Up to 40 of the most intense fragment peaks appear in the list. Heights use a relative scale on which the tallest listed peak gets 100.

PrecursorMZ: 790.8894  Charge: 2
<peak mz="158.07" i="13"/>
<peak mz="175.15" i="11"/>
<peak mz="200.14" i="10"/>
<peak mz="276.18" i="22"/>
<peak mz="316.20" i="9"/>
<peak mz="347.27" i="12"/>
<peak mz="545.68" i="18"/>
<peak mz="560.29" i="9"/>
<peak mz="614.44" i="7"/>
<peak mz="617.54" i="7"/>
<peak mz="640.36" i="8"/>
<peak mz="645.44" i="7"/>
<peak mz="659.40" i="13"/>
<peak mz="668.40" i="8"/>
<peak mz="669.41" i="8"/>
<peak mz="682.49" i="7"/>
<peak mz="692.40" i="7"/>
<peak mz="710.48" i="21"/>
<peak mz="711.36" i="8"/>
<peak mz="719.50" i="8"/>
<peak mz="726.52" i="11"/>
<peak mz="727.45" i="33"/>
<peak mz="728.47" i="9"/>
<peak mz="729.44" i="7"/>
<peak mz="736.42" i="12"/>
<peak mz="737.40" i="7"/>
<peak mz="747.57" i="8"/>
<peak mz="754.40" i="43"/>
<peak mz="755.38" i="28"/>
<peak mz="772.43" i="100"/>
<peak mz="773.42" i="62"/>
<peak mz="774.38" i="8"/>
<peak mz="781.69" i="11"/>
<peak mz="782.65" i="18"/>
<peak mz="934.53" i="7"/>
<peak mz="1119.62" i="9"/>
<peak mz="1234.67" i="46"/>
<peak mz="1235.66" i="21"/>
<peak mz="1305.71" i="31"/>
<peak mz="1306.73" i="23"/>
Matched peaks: 276.18: y2+ +KE | 347.27: y3+ +A | 747.57: y14++ | 934.53: b9+ | 1119.62: b11+ +AN | 560.29: b11++ | 1234.67: b12+ +D | 1305.71: b13+ +A | 1235.66: b12+ 13C | 1306.73: b13+ 13C
Interpretation: SGPPDRPLNANDAKE (strong, 90%)
Modified residues: none | Formula: C65H105N21O25 | Calculated mass: 1579.7590 Da | Explained intensity: 27% | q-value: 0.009 | Protein match: Dynein light chain (Tb10.70.0090, Q38AT9) | Location: 111-125 | Species: Trypanosoma brucei | Precursor neutral mass: 1579.764 Da | Order not fixed by the main ion series: G2-N9, A10-N11, K14-E15

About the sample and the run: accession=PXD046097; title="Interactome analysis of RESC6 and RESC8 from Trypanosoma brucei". Species of origin: Trypanosoma brucei. Conditions of this sample: strain: procyclic form 29-13; material: mitochondrial extract; extract: streptavidin pulldown of biotinylated proteins; genotype: RESC6-TurboID, RESC14 RNAi. The digest was prepared with trypsin. The instrument in this experiment was Orbitrap Fusion Lumos; ions were fragmented by HCD. Fragment masses are of low resolution, good to about 0.5 m/z.